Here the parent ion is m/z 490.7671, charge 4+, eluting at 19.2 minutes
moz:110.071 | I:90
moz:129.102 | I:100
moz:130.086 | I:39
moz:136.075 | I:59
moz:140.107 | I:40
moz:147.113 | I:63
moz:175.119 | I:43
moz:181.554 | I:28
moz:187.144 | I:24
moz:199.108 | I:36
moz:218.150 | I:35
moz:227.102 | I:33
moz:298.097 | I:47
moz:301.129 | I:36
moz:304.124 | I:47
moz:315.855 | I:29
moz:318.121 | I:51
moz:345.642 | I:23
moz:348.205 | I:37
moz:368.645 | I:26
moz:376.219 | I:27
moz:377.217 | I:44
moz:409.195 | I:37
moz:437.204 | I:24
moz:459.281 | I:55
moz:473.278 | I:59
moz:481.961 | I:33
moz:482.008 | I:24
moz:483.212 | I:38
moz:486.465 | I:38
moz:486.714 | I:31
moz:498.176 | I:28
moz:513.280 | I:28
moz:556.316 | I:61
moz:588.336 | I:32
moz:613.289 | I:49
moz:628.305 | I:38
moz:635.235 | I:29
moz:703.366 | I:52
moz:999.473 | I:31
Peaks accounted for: y1+ (147.113), y2+ (218.150), y5+ (588.336), y6+ (703.366), b8++ (473.278), b8+++ (315.855), b9+++ (348.205), b10+++ (377.217), y1-H2O+ (129.102), y1-NH3+ (130.086), b10-H2O++ (556.316)
First choice: RRPRPPNAPSQDGK[+56.0262]EAK - 40%
Precursor neutral mass: 1959.039 Da

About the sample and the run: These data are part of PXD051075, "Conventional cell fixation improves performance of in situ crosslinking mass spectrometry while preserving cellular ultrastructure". Species in the dataset: Escherichia coli and Homo sapiens. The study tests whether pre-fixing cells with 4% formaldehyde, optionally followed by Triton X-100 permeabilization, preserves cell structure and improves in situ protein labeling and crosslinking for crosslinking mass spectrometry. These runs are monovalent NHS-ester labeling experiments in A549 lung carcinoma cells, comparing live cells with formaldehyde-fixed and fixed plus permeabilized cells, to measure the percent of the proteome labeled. Experimental condition: strain: A549; material: cells; treatment: no fixation; dose: 1 mM labeling reagent; time: 30 min labeling; medium: Ham's F-12K with 10% FBS. Digestion: trypsin. Recorded with HCD fragmentation (instrument: Orbitrap Eclipse).